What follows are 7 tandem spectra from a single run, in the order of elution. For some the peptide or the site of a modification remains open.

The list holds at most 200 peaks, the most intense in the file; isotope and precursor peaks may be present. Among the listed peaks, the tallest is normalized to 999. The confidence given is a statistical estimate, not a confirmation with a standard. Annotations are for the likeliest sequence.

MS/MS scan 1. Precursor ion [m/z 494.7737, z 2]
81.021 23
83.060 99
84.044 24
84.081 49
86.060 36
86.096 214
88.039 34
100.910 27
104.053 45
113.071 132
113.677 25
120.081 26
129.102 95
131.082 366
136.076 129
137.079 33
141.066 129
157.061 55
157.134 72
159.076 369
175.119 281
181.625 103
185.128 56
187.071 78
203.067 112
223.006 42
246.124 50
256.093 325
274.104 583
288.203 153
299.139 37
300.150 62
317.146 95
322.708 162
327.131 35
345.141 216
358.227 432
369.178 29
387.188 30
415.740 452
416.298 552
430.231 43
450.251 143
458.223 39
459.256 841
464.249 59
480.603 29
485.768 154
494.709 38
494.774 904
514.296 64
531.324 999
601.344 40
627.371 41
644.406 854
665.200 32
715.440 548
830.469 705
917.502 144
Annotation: 531.324 y(4), 494.774 prec^2, 644.406 y(5), 459.256 y(8)^2, 830.469 y(7), 274.104 b(3), 416.298 y(3), 715.440 y(6), 415.740 y(7)^2, 358.227 y(6)^2, 159.076 b(2), 131.082 a(2), 256.093 b(3)-H2O, 175.119 y(1), 345.141 b(4), 86.096 Imm-L/I, 322.708 y(5)^2, 485.768 prec-H2O^2, 288.203 y(2), 917.502 y(8), 450.251 y(8)-H2O^2, 141.066 b(2)-H2O, 203.067 int(SD), 317.146 a(4), 187.071 int(DA), 157.134 int(AL-CO), 514.296 y(4)-NH3, 185.128 int(AL), 84.081 Imm-K-NH3, 430.231 a(5), 458.223 b(5), 327.131 b(4)-H2O, 88.039 Imm-D, 387.188 int(SDAL)
Top candidate: ASDALDKLR
Est. probability: 0.50
Also possible: ASDALDKIR 0.50
Leucine and isoleucine cannot be told apart here.

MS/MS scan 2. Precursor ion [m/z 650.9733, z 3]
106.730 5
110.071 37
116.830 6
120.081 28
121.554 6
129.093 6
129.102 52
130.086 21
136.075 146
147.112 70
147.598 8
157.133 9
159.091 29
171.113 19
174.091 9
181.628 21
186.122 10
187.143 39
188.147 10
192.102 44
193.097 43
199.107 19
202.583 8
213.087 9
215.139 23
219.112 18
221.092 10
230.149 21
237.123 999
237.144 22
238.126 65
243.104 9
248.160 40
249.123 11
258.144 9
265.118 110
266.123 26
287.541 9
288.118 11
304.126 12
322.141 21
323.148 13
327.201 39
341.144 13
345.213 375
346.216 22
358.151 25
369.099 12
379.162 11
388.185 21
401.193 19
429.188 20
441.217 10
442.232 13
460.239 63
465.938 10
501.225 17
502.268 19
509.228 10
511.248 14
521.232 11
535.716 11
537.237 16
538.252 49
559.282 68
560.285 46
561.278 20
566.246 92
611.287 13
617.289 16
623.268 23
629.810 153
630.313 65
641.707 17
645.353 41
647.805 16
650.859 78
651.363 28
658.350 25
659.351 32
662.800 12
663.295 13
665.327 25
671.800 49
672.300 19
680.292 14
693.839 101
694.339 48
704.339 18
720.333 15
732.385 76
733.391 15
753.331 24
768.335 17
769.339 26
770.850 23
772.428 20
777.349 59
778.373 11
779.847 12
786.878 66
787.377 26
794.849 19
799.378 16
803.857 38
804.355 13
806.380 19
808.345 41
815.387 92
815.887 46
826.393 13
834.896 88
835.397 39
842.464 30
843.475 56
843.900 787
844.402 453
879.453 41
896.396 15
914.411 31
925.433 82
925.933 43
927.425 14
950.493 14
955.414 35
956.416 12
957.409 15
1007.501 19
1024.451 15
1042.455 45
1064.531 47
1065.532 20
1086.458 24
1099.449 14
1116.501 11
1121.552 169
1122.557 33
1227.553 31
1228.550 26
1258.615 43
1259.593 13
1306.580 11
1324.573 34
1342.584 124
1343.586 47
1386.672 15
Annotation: 237.123 a(2), 843.900 y(18)^2, 844.402 y(18)^2 M+1, 345.213 y(3), 1121.552 y(12), 629.810 y(13)^2, 136.075 Imm-Y, 265.118 b(2), 693.839 y(15)^2, 815.387 y(17)^2, 834.896 y(18)-H2O^2, 925.433 y(19)^2, 732.385 y(7), 147.112 y(1), 786.878 y(16)^2, 630.313 y(13)^2 M+1, 238.126 a(2) M+1, 460.239 y(4), 129.102 y(1)-H2O, 694.339 y(15)^2 M+1, 1064.531 y(11), 815.887 y(17)^2 M+1, 925.933 y(19)^2 M+1, 193.097 int(YG-CO), 1258.615 y(13), 879.453 y(8), 645.353 y(6), 248.160 y(2), 327.201 y(3)-H2O, 835.397 y(18)-H2O^2 M+1, 803.857 b(17)^2, 110.071 Imm-H, 1122.557 y(12) M+1, 159.091 Imm-W, 120.081 Imm-F, 266.123 int(GAH), 787.377 y(16)^2 M+1, 665.327 y(14)^2, 358.151 int(GGWG), 346.216 y(3) M+1, 388.185 int(SGKD), 230.149 y(2)-H2O, 322.141 b(3), 130.086 y(1)-NH3, 561.278 y(12)^2, 1065.532 y(11) M+1, 199.107 int(PT), 171.113 int(PT-CO), 1007.501 y(10), 794.849 b(17)-H2O^2, 806.380 y(17)-H2O^2, 219.112 int(AF), 617.289 y(19)^3, 1386.672 y(15), 733.391 y(7) M+1, 950.493 y(9), 804.355 b(17)^2 M+1, 323.148 int(GAHG), 442.232 y(4)-H2O, 304.126 b(3)-H2O, 778.373 y(16)-NH3^2, 379.162 b(4), 186.122 int(GK), 221.092 int(YG), 213.087 int(DP)
Top candidate: TYGGWGAHGGGAFSGKDPTK
Est. probability: 0.99

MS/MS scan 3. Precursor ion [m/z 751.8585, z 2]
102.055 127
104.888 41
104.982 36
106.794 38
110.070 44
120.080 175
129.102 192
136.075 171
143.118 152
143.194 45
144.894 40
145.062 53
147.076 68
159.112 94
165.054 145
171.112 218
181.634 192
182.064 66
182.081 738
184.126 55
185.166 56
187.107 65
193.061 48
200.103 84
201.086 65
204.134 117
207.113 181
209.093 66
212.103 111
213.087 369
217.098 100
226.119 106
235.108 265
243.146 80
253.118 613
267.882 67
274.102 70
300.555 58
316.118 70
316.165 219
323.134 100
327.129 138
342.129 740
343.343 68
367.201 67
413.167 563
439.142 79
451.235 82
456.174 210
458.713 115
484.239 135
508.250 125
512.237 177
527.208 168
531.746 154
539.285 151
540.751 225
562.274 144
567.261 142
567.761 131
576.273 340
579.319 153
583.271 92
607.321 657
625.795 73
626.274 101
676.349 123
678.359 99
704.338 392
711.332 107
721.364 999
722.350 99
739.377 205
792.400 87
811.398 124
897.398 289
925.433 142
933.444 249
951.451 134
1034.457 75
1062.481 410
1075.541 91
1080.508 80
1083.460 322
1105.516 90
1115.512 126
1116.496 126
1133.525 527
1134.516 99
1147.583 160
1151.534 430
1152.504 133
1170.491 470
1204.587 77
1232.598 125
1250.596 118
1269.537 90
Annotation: 721.364 b(7)-H2O, 342.129 int(PDE), 182.081 y(1), 607.321 b(6)-H2O, 253.118 y(2), 413.167 int(PDEA), 1133.525 b(11)-H2O, 1151.534 b(11), 1062.481 b(10)-H2O, 213.087 int(PD), 576.273 b(11)^2, 235.108 y(2)-H2O, 933.444 b(9)-H2O, 540.751 b(10)^2, 171.112 int(AV), 456.174 int(NPDE), 739.377 b(7), 512.237 int(PDEAV), 136.075 Imm-Y, 531.746 b(10)-H2O^2, 143.118 int(AV-CO), 567.261 b(11)-H2O^2, 327.129 int(NPD), 951.451 b(9), 567.761 b(11)-H2O^2 M+1, 102.055 a(1), 508.250 b(5)-H2O, 1232.598 b(12)-H2O, 1250.596 b(12), 212.103 int(PN), 323.134 b(3)-H2O, 722.350 b(7)-NH3, 583.271 int(PDEAVA), 451.235 b(4)-H2O, 1080.508 b(10), 243.146 int(NK), 625.795 b(12)^2, 209.093 b(2)-H2O, 201.086 int(EA)
Top candidate: EPNKGVNPDEAVAY
Est. probability: 0.90

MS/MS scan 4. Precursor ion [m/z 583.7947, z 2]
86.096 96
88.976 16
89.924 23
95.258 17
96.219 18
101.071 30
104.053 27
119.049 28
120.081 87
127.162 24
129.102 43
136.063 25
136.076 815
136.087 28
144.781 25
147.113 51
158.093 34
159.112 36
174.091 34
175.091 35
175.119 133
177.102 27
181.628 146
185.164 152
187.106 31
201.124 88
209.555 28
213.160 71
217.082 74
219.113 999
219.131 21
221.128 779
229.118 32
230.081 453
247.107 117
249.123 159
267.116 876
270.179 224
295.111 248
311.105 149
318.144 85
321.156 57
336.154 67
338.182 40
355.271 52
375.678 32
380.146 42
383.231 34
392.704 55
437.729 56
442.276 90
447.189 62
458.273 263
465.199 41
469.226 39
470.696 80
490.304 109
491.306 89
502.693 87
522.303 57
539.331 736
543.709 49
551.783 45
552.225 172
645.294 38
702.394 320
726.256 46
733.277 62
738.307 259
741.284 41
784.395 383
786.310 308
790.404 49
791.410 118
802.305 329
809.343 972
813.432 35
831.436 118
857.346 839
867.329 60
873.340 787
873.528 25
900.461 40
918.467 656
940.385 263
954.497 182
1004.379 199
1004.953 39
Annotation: 136.076 Imm-Y, 221.128 a(2), 539.331 y(5), 918.467 y(8), 702.394 y(6), 249.123 b(2), 175.119 y(1), 831.436 y(7), 86.096 Imm-L/I, 442.276 y(4), 120.081 Imm-F, 318.144 b(3)-H2O, 336.154 b(3), 447.189 b(4)-H2O, 522.303 y(5)-NH3, 380.146 int(SEY), 465.199 b(4), 900.461 y(8)-H2O, 813.432 y(7)-H2O, 158.093 y(1)-NH3
Top candidate: TFSEYPPLGR
Est. probability: 0.99

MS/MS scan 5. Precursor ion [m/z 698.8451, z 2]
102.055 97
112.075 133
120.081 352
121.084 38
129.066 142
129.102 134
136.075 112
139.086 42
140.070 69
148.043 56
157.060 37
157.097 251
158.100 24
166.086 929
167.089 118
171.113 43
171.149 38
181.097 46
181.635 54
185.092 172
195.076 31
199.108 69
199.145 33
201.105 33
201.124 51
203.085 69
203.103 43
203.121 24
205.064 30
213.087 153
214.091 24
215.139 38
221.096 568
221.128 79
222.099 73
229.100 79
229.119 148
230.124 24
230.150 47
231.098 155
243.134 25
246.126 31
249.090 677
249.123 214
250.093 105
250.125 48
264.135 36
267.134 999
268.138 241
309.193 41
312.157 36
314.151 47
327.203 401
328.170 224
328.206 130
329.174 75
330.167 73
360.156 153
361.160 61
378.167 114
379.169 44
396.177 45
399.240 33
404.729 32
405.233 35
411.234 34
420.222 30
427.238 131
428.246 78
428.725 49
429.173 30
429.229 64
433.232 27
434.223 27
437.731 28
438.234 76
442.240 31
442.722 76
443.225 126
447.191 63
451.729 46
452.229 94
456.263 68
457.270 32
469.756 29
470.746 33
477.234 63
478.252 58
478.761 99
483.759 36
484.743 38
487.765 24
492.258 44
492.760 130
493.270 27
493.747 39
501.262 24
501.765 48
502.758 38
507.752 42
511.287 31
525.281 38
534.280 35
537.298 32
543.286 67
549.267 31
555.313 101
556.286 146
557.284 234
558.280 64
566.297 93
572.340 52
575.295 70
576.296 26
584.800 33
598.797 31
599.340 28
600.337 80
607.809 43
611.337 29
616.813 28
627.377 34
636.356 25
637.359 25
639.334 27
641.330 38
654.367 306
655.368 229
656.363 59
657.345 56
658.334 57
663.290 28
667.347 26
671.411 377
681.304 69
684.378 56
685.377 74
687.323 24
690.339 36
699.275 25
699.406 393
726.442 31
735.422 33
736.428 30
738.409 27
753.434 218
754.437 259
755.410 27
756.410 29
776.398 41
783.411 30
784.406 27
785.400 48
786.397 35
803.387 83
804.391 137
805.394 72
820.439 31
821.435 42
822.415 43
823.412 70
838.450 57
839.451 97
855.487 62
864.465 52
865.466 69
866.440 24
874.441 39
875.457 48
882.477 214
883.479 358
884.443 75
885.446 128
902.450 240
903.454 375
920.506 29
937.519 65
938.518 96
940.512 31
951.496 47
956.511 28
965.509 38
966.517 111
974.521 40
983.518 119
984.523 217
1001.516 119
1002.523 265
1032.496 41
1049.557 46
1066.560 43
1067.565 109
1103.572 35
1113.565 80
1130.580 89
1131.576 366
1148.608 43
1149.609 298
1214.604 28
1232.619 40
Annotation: 267.134 y(2), 166.086 y(1), 249.090 b(2), 221.096 a(2), 327.203 int(PTK), 1131.576 y(10)-NH3, 120.081 Imm-F, 654.367 int(PTKPMV), 268.138 y(2) M+1, 902.450 b(8), 557.284 b(5)-H2O, 655.368 int(PTKPMV) M+1, 328.170 int(PMV), 249.123 y(2)-H2O, 185.092 b(2)-CH4SO, 804.391 y(7)-H2O, 427.238 int(PMVV), 328.206 int(PTK) M+1, 983.518 b(9)-H2O, 1001.516 b(9), 167.089 y(1) M+1, 378.167 y(3)-H2O, 250.093 b(2) M+1, 102.055 Imm-E, 566.297 y(10)-NH3^2, 803.387 b(7), 442.722 b(8)-H2O^2, 884.443 b(8)-H2O, 329.174 int(PMV) M+1, 222.099 a(2) M+1, 330.167 int(VET), 805.394 y(7)-H2O M+1, 575.295 b(5), 456.263 int(KPMV), 937.519 b(9)-CH4SO, 447.191 b(4), 477.234 y(4)-H2O, 838.450 b(8)-CH4SO, 250.125 y(2)-H2O M+1, 451.729 b(8)^2, 396.177 y(3), 379.169 y(3)-H2O M+1, 492.258 b(9)-H2O^2, 822.415 y(7), 1148.608 y(10), 1066.560 b(10)-CH4SO, 309.193 int(PTK-H2O), 1232.619 y(11)-NH3, 121.084 Imm-F M+1, 312.157 int(VET-H2O), 690.339 prec-NH3^2, 457.270 int(KPMV) M+1, 511.287 b(5)-CH4SO, 616.813 y(11)-NH3^2, 576.296 b(5) M+1, 501.262 b(9)^2
Top candidate: M[Oxidation]TPTKPMVVETF
Est. probability: 0.99

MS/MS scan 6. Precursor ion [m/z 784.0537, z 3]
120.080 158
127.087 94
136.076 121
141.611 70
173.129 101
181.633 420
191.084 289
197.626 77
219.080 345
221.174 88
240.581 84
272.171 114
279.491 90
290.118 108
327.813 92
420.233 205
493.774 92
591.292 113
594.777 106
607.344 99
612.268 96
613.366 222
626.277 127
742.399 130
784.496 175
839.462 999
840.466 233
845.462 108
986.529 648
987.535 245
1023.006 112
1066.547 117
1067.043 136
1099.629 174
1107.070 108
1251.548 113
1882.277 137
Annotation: 839.462 y(7), 986.529 y(8), 219.080 b(2), 191.084 a(2), 987.535 y(8) M+1, 840.466 y(7) M+1, 613.366 y(5), 420.233 y(7)^2, 1099.629 y(9), 120.080 Imm-F, 1067.043 y(18)^2 M+1, 742.399 y(6), 626.277 b(11)^2, 1066.547 y(18)^2, 272.171 y(2), 1251.548 b(11), 591.292 int(PHENL), 845.462 y(14)^2, 290.118 b(3), 493.774 y(8)^2
Top candidate: M[Oxidation]AAQDQPHENLIFPEEVLPR
Est. probability: 0.90
Protein's organism: Arabidopsis thaliana

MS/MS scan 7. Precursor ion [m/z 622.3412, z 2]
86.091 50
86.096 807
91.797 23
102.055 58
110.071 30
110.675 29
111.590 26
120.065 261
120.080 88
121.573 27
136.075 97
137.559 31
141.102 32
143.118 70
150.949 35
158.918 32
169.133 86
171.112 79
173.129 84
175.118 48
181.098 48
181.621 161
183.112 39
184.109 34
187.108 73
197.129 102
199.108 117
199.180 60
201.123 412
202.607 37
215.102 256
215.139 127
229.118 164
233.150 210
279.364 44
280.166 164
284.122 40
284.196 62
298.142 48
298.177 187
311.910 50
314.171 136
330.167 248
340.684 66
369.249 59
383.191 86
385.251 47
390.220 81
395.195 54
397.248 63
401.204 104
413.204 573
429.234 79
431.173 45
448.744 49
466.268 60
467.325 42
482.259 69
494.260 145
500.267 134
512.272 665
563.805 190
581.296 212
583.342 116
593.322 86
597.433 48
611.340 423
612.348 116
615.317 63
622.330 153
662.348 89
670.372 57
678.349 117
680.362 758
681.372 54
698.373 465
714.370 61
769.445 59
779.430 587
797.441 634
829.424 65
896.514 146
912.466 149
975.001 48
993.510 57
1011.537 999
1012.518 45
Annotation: 1011.537 b(10), 86.096 Imm-L/I, 680.362 b(7)-H2O, 512.272 b(5), 797.441 b(8), 779.430 b(8)-H2O, 413.204 int(PTVD), 698.373 b(7), 611.340 b(6), 201.123 int(TV), 120.065 y(1), 215.102 int(VD), 330.167 y(3)-H2O, 233.150 y(2), 298.177 b(3), 229.118 int(DL), 280.166 b(3)-H2O, 896.514 b(9), 494.260 b(5)-H2O, 314.171 int(VDV), 215.139 y(2)-H2O, 199.108 int(PT), 612.348 b(6) M+1, 583.342 a(6), 401.204 int(VDVS), 197.129 b(2), 169.133 a(2), 173.129 int(TV-CO), 171.112 int(PT-CO), 429.234 y(4)-H2O, 187.108 int(VS), 829.424 y(8)-H2O, 397.248 b(4), 769.445 a(8), 369.249 a(4), 102.055 y(1)-H2O, 181.098 int(PT-H2O), 183.112 int(TV-H2O)
Top candidate: VPTVDVSVVDLT
Est. probability: 0.98

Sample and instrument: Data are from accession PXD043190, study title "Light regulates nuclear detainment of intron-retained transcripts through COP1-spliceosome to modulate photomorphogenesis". In terms of species, the sample is from Arabidopsis thaliana. Sample details: genotype: DCS2 overexpression (YFP tag); treatment: immunoprecipitation bait DCS2 (YFP tag). Enzyme: trypsin. Run on Orbitrap Fusion, fragmented with HCD.